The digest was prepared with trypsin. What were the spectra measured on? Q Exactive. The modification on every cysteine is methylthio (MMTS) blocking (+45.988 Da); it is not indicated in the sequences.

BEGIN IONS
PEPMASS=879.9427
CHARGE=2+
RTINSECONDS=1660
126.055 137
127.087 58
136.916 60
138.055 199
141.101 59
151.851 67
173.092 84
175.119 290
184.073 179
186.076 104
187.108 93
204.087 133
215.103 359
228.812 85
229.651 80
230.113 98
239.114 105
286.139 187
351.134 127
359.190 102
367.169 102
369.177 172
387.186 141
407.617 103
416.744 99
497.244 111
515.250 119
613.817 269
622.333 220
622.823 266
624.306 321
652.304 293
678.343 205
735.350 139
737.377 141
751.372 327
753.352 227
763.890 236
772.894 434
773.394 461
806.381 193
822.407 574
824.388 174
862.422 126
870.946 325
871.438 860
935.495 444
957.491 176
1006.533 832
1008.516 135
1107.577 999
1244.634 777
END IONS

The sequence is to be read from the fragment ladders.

A neutral mass of 1757.871 Da follows from the precursor at m/z 879.9427 with charge 2+.

y series, reading in from the C-terminus, initial value water plus a proton (19.018):
y1 175.119: +156.101 = R
y? 622.333: +447.214 = an unassigned stretch
y? 751.372: +129.039 = E
y? 822.407: +71.035 = A
y? 935.495: +113.088 = L/I
y? 1006.533: +71.038 = A
y? 1107.577: +101.044 = T
y? 1244.634: +137.057 = H
End of the y ladder to MH+: 514.24 = an unassigned stretch

b series | from N-terminus | start H+ (1.007):
b2 215.103: +214.096 = possibly D + V
b3 286.139: +71.036 = A
b4 387.186: +101.047 = T
b5 515.250: +128.064 = Q
b6 652.304: +137.054 = H
b7 753.352: +101.048 = T
b8 824.388: +71.036 = A
b10 1008.516: +184.128 = possibly A + L/I

Result: <gap 214.096>ATQHTALAE<gap 447.214>R, incomplete where a mass is shown. Any L could be I.

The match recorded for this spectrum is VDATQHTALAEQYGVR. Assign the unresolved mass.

The gap of 214.096 is VD, calculated 214.095.
The gap of 447.214 is QYGV, calculated 447.212.
Whole peptide: calculated 1757.870 Da, measured 1757.871.

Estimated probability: 99%
Labelled peaks: 173.092 (int. AT), 175.119 (y1+), 187.108 (a2+), 215.103 (b2+), 230.113 (int. TQ), 239.114 (int. HT), 286.139 (b3+), 359.190 (a4+), 367.169 (int. TQH), 369.177 (b4-H2O+), 387.186 (b4+), 515.250 (b5+), 613.817 (y11-H2O++), 622.333 (y5+), 622.823 (y11++), 624.306 (b12-H2O++), 652.304 (b6+), 678.343 (y12-NH3++), 737.377 (y13++), 751.372 (y6+), 753.352 (b7+), 763.890 (y14-H2O++), 772.894 (y14++), 773.394 (y14++ 13C), 806.381 (b8-H2O+), 822.407 (y7+), 824.388 (b8+), 935.495 (y8+), 1006.533 (y9+), 1008.516 (b10+), 1107.577 (y10+), 1244.634 (y11+)